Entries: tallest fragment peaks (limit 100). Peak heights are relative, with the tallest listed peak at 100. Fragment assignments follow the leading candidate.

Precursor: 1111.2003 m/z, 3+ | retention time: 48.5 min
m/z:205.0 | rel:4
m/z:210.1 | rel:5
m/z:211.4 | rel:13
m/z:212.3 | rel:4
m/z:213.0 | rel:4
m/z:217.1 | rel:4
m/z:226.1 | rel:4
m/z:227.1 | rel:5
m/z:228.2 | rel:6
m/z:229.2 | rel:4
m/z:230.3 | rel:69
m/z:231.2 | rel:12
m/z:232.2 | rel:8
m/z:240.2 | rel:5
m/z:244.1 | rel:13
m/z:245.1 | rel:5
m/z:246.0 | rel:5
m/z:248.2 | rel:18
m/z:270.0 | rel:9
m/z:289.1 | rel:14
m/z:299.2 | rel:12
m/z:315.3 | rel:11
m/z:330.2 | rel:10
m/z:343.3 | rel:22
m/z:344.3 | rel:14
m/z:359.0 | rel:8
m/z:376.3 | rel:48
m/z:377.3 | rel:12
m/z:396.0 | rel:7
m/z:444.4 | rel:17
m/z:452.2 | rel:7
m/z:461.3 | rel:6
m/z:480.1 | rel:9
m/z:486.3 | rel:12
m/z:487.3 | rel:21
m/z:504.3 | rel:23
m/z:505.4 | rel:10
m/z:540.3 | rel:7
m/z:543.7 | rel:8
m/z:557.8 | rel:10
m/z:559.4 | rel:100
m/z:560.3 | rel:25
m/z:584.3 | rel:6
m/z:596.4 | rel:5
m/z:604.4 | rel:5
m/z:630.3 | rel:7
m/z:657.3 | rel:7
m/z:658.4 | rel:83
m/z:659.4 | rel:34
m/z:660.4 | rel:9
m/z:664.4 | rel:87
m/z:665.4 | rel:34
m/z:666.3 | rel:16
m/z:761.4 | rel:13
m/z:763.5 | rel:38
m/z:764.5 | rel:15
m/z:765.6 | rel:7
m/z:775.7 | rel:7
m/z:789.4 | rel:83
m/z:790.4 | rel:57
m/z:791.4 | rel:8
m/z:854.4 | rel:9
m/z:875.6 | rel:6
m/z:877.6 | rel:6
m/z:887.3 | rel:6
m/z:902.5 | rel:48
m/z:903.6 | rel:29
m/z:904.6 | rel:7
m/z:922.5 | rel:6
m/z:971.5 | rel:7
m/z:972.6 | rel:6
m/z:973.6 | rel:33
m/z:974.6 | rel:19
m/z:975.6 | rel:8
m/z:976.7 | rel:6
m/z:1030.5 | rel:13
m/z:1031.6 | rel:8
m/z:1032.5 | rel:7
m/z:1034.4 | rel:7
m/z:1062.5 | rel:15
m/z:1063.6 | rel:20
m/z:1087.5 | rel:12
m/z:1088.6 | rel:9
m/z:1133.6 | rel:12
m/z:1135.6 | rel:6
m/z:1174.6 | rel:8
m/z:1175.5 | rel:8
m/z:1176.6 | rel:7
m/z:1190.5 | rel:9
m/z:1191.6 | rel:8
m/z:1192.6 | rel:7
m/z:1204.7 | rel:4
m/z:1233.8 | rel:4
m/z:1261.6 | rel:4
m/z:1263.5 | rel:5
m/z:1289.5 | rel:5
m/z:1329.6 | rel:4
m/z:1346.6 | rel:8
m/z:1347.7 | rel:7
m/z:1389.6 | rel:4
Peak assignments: y(1) (376.3) | y(2) (504.3) | y(3) (664.4) | y(4) (763.5) | y(6) (973.6) | y(7) (1030.5) | y(8) (1087.5) | y(9) (1174.6) | y(21)²⁺ (1135.6) | b(1) (343.3) | b(2) (444.4) | b(3) (559.4) | b(4) (658.4) | b(5) (789.4) | b(6) (902.5) | b(7) (1062.5) | b(8) (1133.6) | b(9) (1190.5) | b(10) (1261.6) | y(2)-H2O (486.3) | y(11)-NH3 (1329.6) | a(1) (315.3) | y(2)-NH3 or y(6)²⁺ (487.3) | y(1) iso1 (377.3) | y(2) iso1 (505.4) | b(3) iso1 (560.3) | b(4) iso1 (659.4) | y(3) iso1 (665.4) | y(4) iso1 (764.5) | b(6) iso1 (903.6) | y(6) iso1 (974.6) | y(7) iso1 (1031.6) | y(8) iso1 (1088.6) | b(9) iso1 (1191.6)
Peptide: (tmt)-ITDVMIC(cam)AGASGVSSC(cam)M(ox)GDSGGPLVC(cam)QK(tmt)
P(correct): 99%
Calculated monoisotopic mass: 3330.5792 Da | Bonds covered: 18 of 27 | Protein: Chymotrypsinogen B (Ctrb1, Q9CR35) | Residues: 194-221 | Protein's organism: Mus musculus | Order taken from the database: S11-D19, P23-L24

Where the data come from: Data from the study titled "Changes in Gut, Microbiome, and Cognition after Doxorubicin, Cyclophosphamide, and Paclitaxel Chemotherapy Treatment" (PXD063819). The sample was prepared from Mus musculus. Proteins were subjected to digestion with trypsin. Instrument | Orbitrap Eclipse. Fragment masses are of low resolution, good to about 0.5 m/z.